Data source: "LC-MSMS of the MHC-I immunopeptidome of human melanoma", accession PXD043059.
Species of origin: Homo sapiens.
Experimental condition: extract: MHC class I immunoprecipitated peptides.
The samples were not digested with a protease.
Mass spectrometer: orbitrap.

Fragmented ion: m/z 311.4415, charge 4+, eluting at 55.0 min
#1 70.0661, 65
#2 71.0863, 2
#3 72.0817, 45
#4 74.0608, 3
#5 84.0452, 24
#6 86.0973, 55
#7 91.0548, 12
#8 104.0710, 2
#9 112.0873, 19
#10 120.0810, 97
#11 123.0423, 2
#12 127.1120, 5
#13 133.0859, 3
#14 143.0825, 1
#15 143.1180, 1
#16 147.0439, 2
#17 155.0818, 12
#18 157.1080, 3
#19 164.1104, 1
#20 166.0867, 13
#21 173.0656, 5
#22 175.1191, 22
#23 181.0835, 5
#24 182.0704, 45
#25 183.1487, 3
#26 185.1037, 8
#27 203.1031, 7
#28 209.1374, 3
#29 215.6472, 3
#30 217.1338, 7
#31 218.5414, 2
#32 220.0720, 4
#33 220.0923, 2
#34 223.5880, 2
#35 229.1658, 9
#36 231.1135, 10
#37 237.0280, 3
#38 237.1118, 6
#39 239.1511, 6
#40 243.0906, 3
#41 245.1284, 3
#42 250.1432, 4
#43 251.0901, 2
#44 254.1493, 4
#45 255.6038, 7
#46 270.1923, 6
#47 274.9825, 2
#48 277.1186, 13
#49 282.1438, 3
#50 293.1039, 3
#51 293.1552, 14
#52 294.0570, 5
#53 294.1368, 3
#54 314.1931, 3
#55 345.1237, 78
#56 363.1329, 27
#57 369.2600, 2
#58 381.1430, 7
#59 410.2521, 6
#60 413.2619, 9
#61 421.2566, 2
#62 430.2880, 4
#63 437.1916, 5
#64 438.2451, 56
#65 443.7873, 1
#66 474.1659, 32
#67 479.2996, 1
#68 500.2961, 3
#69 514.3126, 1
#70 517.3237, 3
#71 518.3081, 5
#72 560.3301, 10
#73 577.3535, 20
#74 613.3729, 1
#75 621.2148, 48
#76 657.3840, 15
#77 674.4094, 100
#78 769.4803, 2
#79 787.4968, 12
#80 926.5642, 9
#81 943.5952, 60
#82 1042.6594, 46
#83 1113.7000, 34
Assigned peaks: 175.1191 = y1, 430.2880 = y3, 215.6472 = y3++, 577.3535 = y4, 674.4094 = y5, 787.4968 = y6, 943.5952 = y7, 1042.6594 = y8, 1113.7000 = y9, 157.1080 = y1-H2O, 314.1931 = y2-NH3, 413.2619 = y3-NH3, 560.3301 = y4-NH3, 657.3840 = y5-NH3, 926.5642 = y7-NH3, 282.1438 = b3-H2O, 438.2451 = b4-H2O, 217.1338 = internal-PF-CO, 245.1284 = internal-PF, 270.1923 = internal-RL, 369.2600 = internal-VRL, 500.2961 = internal-PFVR, 514.3126 = internal-RLPF, 70.0661 = Imm-P, 72.0817 = Imm-V, 84.0452 = Imm-E-H2O, 86.0973 = Imm-L/I, 112.0873 = Imm-R-NH3, 120.0810 = Imm-F
ID: EAVRLPFVRR - 99%
Modifications: none; Bond coverage: 8 of 9; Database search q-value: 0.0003; Taxon: Homo sapiens; Stretches of unproven order: V8-R9